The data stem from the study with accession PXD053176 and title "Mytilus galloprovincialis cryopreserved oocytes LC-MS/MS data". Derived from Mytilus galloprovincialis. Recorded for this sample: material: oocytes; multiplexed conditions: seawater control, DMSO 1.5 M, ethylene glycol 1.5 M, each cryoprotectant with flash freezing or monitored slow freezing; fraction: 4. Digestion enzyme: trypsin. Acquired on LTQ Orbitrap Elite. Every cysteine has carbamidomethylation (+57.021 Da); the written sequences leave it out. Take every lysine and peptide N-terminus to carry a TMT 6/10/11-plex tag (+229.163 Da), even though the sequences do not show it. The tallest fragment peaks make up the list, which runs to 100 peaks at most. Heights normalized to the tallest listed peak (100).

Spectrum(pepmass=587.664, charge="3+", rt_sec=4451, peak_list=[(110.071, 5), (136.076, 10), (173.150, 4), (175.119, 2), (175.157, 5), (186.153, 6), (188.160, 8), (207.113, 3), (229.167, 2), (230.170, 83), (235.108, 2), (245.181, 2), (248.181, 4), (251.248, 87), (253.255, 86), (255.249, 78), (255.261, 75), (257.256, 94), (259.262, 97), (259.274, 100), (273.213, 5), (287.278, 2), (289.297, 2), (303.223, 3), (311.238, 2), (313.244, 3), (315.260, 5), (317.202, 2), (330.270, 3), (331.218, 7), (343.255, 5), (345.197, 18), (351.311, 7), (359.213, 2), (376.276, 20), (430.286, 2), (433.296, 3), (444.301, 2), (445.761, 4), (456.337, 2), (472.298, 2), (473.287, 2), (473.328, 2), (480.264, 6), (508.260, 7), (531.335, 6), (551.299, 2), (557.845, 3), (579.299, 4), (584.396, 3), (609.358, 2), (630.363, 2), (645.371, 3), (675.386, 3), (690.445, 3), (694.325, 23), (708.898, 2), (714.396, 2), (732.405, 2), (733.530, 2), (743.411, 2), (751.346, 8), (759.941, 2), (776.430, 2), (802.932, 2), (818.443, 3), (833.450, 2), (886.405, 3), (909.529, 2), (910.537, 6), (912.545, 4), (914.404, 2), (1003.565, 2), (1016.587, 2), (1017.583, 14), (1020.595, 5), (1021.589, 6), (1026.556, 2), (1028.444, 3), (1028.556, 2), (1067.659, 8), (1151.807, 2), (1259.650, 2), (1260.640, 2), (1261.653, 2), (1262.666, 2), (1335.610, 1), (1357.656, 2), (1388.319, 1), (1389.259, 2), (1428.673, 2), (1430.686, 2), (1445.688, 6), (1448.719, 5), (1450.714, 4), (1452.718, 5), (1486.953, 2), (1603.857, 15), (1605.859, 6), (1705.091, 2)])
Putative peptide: DYADGYNKK, probability 90%
Modified residues: only the fixed ones
Share of listed intensity explained: 19%
From protein: Trypsin (MGAL_10B010590, A0A8B6E662)
Ions assigned:
376.276: y1
733.530: y2
1067.659: y5
708.898: y8++
345.197: b1
508.260: b2
579.299: b3
694.325: b4
751.346: b5
914.404: b6
1028.444: b7
317.202: a1
480.264: a2
551.299: a3
136.076: imm. Y
230.170: intact tag